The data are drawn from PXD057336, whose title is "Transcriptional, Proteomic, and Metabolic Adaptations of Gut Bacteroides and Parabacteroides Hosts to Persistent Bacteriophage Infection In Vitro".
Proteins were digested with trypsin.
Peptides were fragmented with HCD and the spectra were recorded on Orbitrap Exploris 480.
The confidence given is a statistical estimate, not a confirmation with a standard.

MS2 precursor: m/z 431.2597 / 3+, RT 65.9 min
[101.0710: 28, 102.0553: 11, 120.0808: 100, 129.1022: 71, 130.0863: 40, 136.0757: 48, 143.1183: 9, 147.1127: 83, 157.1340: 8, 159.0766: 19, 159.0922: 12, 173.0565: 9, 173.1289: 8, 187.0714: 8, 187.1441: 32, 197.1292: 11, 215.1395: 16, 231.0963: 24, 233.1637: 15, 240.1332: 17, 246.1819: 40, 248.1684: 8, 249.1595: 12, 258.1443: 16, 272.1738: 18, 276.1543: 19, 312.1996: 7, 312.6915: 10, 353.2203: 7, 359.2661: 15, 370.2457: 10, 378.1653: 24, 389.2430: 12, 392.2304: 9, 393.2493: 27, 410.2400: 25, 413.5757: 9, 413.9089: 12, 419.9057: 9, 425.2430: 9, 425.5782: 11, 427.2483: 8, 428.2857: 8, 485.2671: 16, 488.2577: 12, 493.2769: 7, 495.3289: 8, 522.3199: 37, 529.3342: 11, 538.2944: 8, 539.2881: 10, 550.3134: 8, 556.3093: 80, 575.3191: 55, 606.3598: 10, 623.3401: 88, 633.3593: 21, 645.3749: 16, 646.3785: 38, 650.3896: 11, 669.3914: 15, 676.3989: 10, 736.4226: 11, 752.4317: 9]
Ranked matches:
1) ELKGLTQYLVK - firm
Mods: none
Calculated mass: 1290.7547 Da
Bonds covered: 4 of 10
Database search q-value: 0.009
What each peak is:
m/z 101.07: Q immonium
m/z 102.06: a1
m/z 129.10: y1-H2O
m/z 130.09: y1-NH3
m/z 136.08: Y immonium
m/z 147.11: y1
m/z 215.14: a2
m/z 246.18: y2
m/z 312.69: b6-H2O^2
m/z 353.22: b3-H2O
m/z 359.27: y3
m/z 410.24: b4-H2O
m/z 633.36: y5-NH3
m/z 650.39: y5
m/z 752.43: b7-H2O
Probable second peptide in the scan: KQLDALTEFVK, charge 3, m/z 431.24; its peaks: b3 370.25, y3 393.25, b5 556.31, y5 623.34, b6 669.39, y6 736.42